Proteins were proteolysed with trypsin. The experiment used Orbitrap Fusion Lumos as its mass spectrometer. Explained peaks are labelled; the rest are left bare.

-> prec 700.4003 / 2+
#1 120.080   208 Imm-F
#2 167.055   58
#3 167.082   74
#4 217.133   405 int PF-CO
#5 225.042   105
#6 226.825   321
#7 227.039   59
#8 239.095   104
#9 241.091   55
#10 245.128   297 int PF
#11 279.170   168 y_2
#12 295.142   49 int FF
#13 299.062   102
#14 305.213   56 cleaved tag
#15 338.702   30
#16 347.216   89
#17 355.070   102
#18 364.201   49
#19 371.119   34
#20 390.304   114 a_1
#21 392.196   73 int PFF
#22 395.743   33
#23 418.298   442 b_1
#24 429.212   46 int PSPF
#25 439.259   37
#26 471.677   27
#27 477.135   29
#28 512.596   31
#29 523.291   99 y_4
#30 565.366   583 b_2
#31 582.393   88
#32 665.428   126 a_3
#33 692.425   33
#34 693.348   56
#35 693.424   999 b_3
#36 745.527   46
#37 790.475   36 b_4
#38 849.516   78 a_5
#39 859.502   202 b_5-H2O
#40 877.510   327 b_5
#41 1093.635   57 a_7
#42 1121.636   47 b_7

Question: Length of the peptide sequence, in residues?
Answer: A total of 9 residues.

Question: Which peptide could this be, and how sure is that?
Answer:
  [+304.2071]-LFQPSPFFL (0.99)

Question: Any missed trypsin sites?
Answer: No, none.